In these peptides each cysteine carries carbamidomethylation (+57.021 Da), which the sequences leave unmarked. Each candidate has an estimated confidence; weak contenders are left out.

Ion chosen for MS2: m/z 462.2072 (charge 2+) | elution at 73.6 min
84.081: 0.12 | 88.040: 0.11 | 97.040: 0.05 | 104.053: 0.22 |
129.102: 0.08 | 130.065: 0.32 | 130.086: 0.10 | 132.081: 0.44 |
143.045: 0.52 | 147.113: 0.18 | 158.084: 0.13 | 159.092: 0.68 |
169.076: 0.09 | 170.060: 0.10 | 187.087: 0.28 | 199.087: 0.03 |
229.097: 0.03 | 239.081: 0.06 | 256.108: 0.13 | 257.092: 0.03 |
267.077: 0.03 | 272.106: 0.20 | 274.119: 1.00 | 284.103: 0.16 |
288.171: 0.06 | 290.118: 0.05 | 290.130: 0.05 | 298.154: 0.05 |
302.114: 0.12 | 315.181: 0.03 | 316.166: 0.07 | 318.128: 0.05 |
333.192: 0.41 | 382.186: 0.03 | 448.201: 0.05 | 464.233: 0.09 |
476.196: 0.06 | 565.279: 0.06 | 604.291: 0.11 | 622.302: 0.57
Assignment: DWGTMWK
Assignment confidence: near certain
PTMs: none; Precursor mass error: -0.9 ppm; Share of listed intensity explained: 65%; Source protein: Dedicator of cytokinesis protein 4 (DOCK4, Q8N1I0); Taxon: Homo sapiens; Observed mass: 922.400 Da; Order taken from the database: D1-W2
Peak labels: 147.113 (y1), 333.192 (y2), 464.233 (y3), 565.279 (y4), 622.302 (y5), 302.114 (b2), 129.102 (y1-H2O), 130.086 (y1-NH3), 315.181 (y2-H2O), 316.166 (y2-NH3), 604.291 (y5-H2O), 284.103 (b2-H2O), 88.040 (a1), 274.119 (a2), 272.106 (internal GTM-H2O), 290.118 (internal GTM), 290.130 (internal MW-CO), 318.128 (internal MW), 476.196 (internal WGTM), 84.081 (immonium K-NH3), 104.053 (immonium M), 159.092 (immonium W)

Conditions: Biological source: Homo sapiens. The sample: material: cells; genotype: wild type EGFR; extract: EGFR immunoprecipitate; method: AP-MS, Q Exactive. Proteolysis was carried out with trypsin. Fragmented using HCD.